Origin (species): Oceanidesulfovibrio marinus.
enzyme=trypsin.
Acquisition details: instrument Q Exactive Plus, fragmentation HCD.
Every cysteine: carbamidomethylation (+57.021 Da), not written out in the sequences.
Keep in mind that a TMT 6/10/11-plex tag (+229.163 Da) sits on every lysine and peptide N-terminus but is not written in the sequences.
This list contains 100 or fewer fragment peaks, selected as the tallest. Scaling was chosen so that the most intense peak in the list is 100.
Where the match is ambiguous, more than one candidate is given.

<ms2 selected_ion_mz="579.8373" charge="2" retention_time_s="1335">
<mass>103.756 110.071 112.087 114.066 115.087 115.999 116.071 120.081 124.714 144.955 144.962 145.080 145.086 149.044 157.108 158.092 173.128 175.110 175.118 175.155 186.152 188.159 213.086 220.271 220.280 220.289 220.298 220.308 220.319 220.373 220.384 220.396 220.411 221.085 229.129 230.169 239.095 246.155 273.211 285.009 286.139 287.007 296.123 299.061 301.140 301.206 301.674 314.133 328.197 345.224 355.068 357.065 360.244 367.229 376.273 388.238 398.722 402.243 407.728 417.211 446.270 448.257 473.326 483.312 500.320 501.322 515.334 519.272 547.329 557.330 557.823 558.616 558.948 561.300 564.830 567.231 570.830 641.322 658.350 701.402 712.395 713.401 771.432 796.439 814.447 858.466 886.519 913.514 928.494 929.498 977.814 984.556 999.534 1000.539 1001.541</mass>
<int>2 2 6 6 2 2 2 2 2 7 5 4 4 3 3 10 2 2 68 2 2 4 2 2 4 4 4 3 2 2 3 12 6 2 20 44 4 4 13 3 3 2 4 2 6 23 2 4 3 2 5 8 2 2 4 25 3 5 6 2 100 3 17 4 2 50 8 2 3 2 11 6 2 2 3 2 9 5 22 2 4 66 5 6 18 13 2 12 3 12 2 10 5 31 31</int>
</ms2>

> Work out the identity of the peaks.
mz,ion
446.270,y4
175.118,y1
713.401,b5
501.322,b3
230.169,intact tag
388.238,b2
301.206,b1
658.350,y6
229.129,y2-17
814.447,b6
473.326,a3
858.466,y8
273.211,a1
913.514,b7
984.556,b8
158.092,y1-17
570.830,parent-18^2+
112.087,imm(R-17)
796.439,b6-18
771.432,y7
641.322,y6-17
296.123,PDT-18 internal
483.312,b3-18
314.133,PDT internal
246.155,y2
157.108,y1-18
328.197,y3-17
213.086,PD internal
345.224,y3
360.244,a2
561.300,y5

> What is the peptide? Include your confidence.
#1 ASIPDTVAR - very high

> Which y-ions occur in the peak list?
y1, y2, y3, y4, y5, y6, y7 and y8.

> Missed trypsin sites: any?
It has none.

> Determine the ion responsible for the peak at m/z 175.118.
mz=175.118; ion=y1; description=the last residue (R), charge 1+